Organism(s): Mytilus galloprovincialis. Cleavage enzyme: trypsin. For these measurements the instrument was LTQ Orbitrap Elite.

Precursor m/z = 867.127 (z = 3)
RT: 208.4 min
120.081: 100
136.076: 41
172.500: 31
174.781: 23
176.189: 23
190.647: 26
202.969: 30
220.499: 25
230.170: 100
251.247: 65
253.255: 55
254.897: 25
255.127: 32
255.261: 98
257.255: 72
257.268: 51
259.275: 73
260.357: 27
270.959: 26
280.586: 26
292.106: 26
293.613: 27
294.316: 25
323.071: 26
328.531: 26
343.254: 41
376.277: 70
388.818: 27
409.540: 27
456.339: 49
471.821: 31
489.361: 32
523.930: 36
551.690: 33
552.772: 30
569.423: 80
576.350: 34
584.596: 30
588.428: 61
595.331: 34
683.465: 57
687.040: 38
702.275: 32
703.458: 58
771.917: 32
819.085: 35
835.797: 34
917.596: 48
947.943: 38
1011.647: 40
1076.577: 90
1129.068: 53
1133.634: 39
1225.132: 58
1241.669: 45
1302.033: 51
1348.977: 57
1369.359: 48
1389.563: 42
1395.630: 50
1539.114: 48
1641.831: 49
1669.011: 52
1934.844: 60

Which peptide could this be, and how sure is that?
(tmt)-LLLGGYDDFNC(cam)NVWDVLK(tmt)
ID confidence: very high, 99%

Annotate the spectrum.
376.28: y1
489.36: y2
588.43: y3
703.46: y4
1129.07: y17^2+
343.25: b1
456.34: b2
569.42: b3
683.47: b5
1076.58: b8
120.08: Imm-F
136.08: Imm-Y
230.17: tag ion

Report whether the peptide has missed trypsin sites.
Missed cleavages: none.

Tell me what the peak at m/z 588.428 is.
m/z 588.428: y3, the last 3 residues (VLK), charge 1+.